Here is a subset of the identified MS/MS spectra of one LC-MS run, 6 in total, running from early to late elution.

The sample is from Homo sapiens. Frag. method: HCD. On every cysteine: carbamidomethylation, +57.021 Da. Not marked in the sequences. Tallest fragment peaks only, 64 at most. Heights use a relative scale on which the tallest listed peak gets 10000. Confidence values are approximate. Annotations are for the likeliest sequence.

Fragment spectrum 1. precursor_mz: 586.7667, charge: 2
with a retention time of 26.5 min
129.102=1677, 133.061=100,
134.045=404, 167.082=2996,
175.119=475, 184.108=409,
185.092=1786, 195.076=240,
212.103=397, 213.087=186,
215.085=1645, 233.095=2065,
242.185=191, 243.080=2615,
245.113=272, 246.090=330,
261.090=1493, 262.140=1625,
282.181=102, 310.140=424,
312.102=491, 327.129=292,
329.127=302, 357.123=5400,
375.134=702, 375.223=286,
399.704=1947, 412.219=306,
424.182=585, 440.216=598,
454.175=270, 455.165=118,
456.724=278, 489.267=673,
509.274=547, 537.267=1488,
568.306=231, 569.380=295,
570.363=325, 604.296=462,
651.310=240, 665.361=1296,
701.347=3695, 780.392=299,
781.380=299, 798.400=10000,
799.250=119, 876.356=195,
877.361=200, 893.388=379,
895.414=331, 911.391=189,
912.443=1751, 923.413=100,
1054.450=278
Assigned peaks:
  134.045 y1
  262.140 y2
  375.223 y3
  489.267 y4
  604.296 y5
  701.347 y6
  798.400 y7
  399.704 y7^2
  912.443 y8
  456.724 y8^2
  261.090 b2
  375.134 b3
  911.391 b8
  245.113 y2-17
  780.392 y7-18
  781.380 y7-17
  895.414 y8-17
  243.080 b2-18
  357.123 b3-18
  454.175 b4-18
  455.165 b4-17
  893.388 b8-18
  233.095 a2
  184.108 internal NP-28
  185.092 internal PD-28
  212.103 internal NP
  213.087 internal PD
  242.185 internal IK
  246.090 internal MN
  310.140 internal PPD
  327.129 internal PDN
  424.182 internal NPPD
  440.216 internal PDNI
  537.267 internal PPDNI
  568.306 internal PDNIK
  665.361 internal PPDNIK
Match: EMNPPDNIKD
Estimated probability: 0.99
Explained intensity: 80% | Bonds covered: 8 of 9 | Protein: Interleukin-18 (IL18, Q14116)

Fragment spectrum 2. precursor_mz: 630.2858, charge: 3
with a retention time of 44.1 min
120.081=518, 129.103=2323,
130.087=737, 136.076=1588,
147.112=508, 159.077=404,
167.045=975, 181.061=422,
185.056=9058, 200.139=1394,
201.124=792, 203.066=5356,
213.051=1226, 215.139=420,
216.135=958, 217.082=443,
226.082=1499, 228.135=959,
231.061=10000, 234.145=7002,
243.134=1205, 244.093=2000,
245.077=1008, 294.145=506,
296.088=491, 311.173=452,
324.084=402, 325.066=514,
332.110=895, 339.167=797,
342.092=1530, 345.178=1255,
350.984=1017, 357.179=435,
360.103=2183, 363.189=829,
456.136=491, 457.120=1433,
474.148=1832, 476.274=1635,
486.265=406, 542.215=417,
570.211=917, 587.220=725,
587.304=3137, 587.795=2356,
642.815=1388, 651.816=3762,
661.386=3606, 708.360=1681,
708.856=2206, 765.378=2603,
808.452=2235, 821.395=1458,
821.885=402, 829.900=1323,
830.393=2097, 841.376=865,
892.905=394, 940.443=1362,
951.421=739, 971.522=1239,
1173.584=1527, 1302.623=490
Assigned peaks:
  147.112 y1
  234.145 y2
  363.189 y3
  476.274 y4
  661.386 y6
  808.452 y7
  971.522 y8
  486.265 y8^2
  1173.584 y10
  587.304 y10^2
  1302.623 y11
  651.816 y11^2
  708.360 y12^2
  765.378 y13^2
  829.900 y14^2
  231.061 b2
  360.103 b3
  474.148 b4
  129.103 y1-18
  130.087 y1-17
  216.135 y2-18
  345.178 y3-18
  642.815 y11-18^2
  821.395 y14-17^2
  213.051 b2-18
  342.092 b3-18
  456.136 b4-18
  457.120 b4-17
  570.211 b5-17
  203.066 a2
  332.110 a3
  200.139 internal NL-28
  215.139 internal LE-28
  217.082 internal ES
  226.082 internal EN-18
  228.135 internal NL
  243.134 internal LE
  244.093 internal EN
  245.077 internal DE
  339.167 internal ENL-18
  357.179 internal ENL
  120.081 imm. F
  136.076 imm. Y
  708.856 y12^2 iso1
Match: DDENLESDYFGKLESK
Estimated probability: 0.99
Explained intensity: 77% | Bonds covered: 12 of 15 | Protein: Interleukin-18 (IL18, Q14116)

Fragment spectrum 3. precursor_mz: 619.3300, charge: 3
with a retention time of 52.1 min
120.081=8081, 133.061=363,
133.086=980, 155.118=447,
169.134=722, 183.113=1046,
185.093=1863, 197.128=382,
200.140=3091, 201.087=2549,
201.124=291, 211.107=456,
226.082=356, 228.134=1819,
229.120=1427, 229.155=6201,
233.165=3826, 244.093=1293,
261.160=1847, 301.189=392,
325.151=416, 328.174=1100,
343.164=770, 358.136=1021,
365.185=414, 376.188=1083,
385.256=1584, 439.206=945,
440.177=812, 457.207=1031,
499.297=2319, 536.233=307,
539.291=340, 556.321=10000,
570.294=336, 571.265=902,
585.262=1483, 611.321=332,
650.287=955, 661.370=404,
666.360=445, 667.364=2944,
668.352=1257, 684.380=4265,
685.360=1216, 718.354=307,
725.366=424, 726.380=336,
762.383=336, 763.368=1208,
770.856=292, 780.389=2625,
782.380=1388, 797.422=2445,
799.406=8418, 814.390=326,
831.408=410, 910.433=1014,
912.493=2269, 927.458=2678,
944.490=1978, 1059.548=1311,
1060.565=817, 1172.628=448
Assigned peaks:
  229.155 y2
  385.256 y3
  499.297 y4
  556.321 y5
  684.380 y6
  799.406 y7
  912.493 y8
  1059.548 y9
  1172.628 y10
  228.134 b2
  457.207 b4
  585.262 b5
  797.422 b7
  944.490 b8
  539.291 y5-17
  782.380 y7-17
  211.107 b2-17
  325.151 b3-17
  440.177 b4-17
  780.389 b7-17
  927.458 b8-17
  200.140 a2
  201.124 internal ID-28
  229.120 internal ID
  233.165 internal LF-28
  244.093 internal DQ
  261.160 internal LF
  328.174 internal GNR
  343.164 internal LND
  358.136 internal NDQ
  376.188 internal FID
  120.081 imm. F
Match: NLNDQVLFIDQGNRPL
Estimated probability: 0.90
Explained intensity: 76% | Bonds covered: 12 of 15 | Protein: Interleukin-18 (IL18, Q14116)

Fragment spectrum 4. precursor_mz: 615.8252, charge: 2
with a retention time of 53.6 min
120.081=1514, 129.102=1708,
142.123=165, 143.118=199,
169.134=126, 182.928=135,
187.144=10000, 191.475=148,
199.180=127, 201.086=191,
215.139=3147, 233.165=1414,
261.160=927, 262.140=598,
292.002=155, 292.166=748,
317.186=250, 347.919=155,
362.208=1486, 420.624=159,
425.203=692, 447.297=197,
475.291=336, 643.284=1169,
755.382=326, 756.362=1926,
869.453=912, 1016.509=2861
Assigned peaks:
  262.140 y2
  425.203 y3
  643.284 y5
  756.362 y6
  869.453 y7
  1016.509 y8
  215.139 b2
  362.208 b3
  475.291 b4
  187.144 a2
  447.297 a4
  233.165 internal IF-28
  261.160 internal IF
  292.166 internal YK
  120.081 imm. F
Match: TIFIISMYKD
Estimated probability: 0.99
Explained intensity: 88% | Bonds covered: 6 of 9 | Protein: Interleukin-18 (IL18, Q14116)

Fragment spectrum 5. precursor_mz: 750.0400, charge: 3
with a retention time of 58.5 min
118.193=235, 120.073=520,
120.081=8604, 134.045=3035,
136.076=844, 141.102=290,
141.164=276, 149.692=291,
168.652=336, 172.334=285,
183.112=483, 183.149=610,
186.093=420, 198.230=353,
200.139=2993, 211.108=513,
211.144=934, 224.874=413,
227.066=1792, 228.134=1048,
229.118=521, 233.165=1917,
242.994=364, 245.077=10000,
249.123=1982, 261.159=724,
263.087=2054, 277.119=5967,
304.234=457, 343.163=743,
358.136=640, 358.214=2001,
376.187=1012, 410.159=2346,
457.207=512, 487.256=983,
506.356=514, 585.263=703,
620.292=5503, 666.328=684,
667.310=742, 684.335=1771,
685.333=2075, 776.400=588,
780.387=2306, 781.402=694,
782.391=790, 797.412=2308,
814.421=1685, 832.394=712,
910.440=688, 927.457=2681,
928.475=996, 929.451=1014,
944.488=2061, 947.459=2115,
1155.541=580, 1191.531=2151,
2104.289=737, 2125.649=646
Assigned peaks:
  134.045 y1
  263.087 y2
  410.159 y3
  620.292 y5
  776.400 y6
  947.459 y8
  782.391 y13^2
  228.134 b2
  457.207 b4
  585.263 b5
  684.335 b6
  797.412 b7
  944.488 b8
  814.421 b14^2
  245.077 y2-18
  929.451 y8-18
  211.108 b2-17
  666.328 b6-18
  667.310 b6-17
  780.387 b7-17
  927.457 b8-17
  200.139 a2
  183.149 internal PL-28
  211.144 internal PL
  229.118 internal ID
  233.165 internal LF-28
  249.123 internal FE-28
  261.159 internal LF
  277.119 internal FE
  343.163 internal LND
  358.136 internal NDQ
  358.214 internal PLF
  376.187 internal FID
  487.256 internal PLFE
  120.081 imm. F
  685.333 b6 iso1
Match: NLNDQVLFIDQGNRPLFED via the M+1 peak
Estimated probability: 0.90
Explained intensity: 83% | Bonds covered: 12 of 18 | Protein: Interleukin-18 (IL18, Q14116)

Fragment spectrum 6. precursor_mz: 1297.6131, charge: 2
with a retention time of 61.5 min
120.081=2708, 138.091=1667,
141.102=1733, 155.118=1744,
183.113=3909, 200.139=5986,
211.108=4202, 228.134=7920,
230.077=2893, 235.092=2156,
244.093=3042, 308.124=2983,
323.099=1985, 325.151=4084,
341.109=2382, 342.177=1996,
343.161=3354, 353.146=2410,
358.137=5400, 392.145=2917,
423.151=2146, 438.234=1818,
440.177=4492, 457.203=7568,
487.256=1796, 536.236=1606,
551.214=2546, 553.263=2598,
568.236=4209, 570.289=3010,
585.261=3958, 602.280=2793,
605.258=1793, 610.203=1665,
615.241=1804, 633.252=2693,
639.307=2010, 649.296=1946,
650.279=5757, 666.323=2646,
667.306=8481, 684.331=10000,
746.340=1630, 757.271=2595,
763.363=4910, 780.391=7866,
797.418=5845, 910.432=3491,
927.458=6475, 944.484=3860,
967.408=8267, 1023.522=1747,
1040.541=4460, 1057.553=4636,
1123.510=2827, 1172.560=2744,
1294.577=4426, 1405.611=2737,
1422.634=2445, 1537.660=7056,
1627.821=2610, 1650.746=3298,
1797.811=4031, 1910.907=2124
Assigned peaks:
  235.092 y2
  610.203 y5
  757.271 y6
  967.408 y8
  1123.510 y9
  1294.577 y11
  1422.634 y12
  1537.660 y13
  1650.746 y14
  1797.811 y15
  1910.907 y16
  228.134 b2
  342.177 b3
  457.203 b4
  585.261 b5
  684.331 b6
  797.418 b7
  944.484 b8
  1627.821 b14
  1405.611 y12-17
  211.108 b2-17
  325.151 b3-17
  440.177 b4-17
  568.236 b5-17
  666.323 b6-18
  667.306 b6-17
  780.391 b7-17
  927.458 b8-17
  1040.541 b9-17
  200.139 a2
  230.077 internal ND
  244.093 internal DQ
  343.161 internal LND
  358.137 internal NDQ
  392.145 internal FED
  487.256 internal PLFE
  602.280 internal PLFED
  120.081 imm. F
Match: NLNDQVLFIDQGNRPLFEDMTD
Estimated probability: 0.99
Explained intensity: 71% | Bonds covered: 15 of 21 | Protein: Interleukin-18 (IL18, Q14116)